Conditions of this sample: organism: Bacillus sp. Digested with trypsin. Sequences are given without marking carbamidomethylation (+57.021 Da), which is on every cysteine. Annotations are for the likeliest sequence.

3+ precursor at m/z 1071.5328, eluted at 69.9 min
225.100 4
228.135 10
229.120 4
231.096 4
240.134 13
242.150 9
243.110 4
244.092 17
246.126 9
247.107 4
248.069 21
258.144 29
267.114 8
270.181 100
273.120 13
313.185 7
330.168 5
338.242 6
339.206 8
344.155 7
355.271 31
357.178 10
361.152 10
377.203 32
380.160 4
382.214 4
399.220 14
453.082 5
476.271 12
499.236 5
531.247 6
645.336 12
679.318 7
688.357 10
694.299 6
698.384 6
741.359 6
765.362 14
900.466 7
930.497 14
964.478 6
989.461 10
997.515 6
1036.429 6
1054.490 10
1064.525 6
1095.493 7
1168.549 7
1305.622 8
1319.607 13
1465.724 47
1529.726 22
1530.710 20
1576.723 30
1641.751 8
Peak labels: y3 at 377.203, y4 at 476.271, y9 at 1095.493, y13 at 1529.726, y13(2+) at 765.362, b3 at 270.181, y2-H2O at 258.144, y10-CH4SO at 1168.549, y13-CH4SO at 1465.724, b10-H2O at 997.515, internal AGI at 242.150, internal SNA at 273.120, internal AAGI at 313.185, internal EVT at 330.168, internal SNAA at 344.155, internal LDQ at 357.178, internal ISC at 361.152
Potential peptides:
1. VLGISCISNAAAGILDQPLSHDEVM(+15.99)EVTEK - possible, 60%
Measured neutral mass: 3211.577 Da